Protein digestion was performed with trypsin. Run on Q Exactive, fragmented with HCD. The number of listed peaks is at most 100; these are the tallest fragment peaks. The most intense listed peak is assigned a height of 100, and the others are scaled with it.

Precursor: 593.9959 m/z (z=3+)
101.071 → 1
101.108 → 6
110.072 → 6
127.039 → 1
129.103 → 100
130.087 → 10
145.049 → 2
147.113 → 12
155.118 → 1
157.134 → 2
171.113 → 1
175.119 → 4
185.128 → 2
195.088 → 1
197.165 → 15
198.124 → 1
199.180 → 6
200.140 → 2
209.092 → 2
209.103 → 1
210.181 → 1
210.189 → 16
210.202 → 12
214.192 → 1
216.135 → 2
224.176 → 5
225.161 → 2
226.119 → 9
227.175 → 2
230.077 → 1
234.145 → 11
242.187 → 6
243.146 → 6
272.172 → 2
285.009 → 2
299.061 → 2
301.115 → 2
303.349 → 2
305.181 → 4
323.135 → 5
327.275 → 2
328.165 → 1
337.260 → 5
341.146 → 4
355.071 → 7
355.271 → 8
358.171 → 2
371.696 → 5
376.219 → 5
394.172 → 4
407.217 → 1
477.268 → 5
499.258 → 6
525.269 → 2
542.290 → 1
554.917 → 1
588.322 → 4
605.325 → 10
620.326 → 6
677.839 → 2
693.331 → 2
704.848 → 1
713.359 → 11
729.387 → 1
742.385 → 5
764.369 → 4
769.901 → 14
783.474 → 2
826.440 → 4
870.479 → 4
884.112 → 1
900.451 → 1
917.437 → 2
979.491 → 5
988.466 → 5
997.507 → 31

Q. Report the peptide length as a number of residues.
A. Peptide length = 18 residues.

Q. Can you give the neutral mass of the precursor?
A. M = (m/z − 1.00728) × 3 = 1778.966 Da.

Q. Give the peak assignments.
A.
y1 +K	147.113
y2 +S	234.145
y3 +A	305.181
y4 +A	376.219
y5 +T	477.268
y7 +GA	605.325
y8 +H	742.385
y8(2+)	371.696
y9(2+) +A	407.217
y10 +S	900.451
y11 +P	997.507
y11(2+)	499.258
y13(2+) +NK	620.326
y14(2+) +D	677.839
y15(2+) +A	713.359
y16(2+) +I	769.901
y17(2+) +L	826.440
b2 +KL	242.187
b3 +I	355.271
b7	783.474
y1-18	129.103
y1-17	130.087
y2-18	216.135
y11-18	979.491
y15-17(2+)	704.848
b2-18	224.176
b2-17	225.161
b3-18	337.260
a1	101.108
a2	214.192
a3	327.275
int IA-28	157.134
int IA	185.128
int HG	195.088
int LI-28	199.180
int AH	209.103
int LI	227.175
int DN	230.077
int NK	243.146
int ADN	301.115
int DNK	358.171
Imm-H	110.072

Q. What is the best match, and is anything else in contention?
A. KLIADNKPSAHGATAASK (confidence 99%)

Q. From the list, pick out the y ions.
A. y1, y2, y3, y4, y5, y7, y8, y9, y10, y11, y13, y14, y15, y16 and y17.